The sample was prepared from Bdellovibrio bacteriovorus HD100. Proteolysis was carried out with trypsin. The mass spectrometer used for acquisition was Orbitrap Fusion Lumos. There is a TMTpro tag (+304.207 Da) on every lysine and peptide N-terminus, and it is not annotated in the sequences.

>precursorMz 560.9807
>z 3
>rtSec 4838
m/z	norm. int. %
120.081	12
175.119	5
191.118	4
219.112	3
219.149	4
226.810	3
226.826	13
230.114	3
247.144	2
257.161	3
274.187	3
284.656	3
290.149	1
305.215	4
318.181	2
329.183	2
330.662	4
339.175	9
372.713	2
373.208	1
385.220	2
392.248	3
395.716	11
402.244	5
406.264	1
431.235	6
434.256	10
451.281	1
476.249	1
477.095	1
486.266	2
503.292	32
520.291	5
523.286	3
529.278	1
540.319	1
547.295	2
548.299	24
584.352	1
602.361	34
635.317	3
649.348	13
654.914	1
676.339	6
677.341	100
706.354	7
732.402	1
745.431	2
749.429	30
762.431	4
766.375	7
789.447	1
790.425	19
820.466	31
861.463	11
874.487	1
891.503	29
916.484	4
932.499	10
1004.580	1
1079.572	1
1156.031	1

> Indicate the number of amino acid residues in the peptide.
Residue count: 12.

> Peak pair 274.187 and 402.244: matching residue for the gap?
The spacing comes out at 128.057. That corresponds to glutamine (Q), residue mass 128.059.

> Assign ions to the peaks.
y1 +R at 175.119; y2 +V at 274.187; y3 +Q at 402.244; y4 +T at 503.292; y5 +V at 602.361; y6 +F at 749.429; y7 +A at 820.466; y8 +A at 891.503; y9 +L at 1004.580; b1 +E at 434.256; b2 +N at 548.299; b3 +E at 677.341; b4 +L at 790.425; b5 +A at 861.463; b6 +A at 932.499; b7 +F at 1079.572; y2-NH3 at 257.161; y3-NH3 at 385.220; y4-NH3 at 486.266; y5-H2O at 584.352; y6-NH3 at 732.402; a1 at 406.264; a3 at 649.348; a4 at 762.431; internal AF-CO at 191.118; internal AF at 219.112; internal FV-CO at 219.149; internal TQ at 230.114; internal FV at 247.144; internal AAF at 290.149; internal AFV at 318.181; internal VTQ at 329.183; internal FVTQ at 476.249; imm(F) at 120.081; cleaved tag at 305.215

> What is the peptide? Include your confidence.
{"ENELAAFVTQVR": "99%"}
Probably co-isolated: SMQDPIADMLTR/3 at m/z 561.29, with y4 at 520.291; b2 at 523.286; y5 at 635.317; y6 at 706.354; b4 at 766.375; y8 at 916.484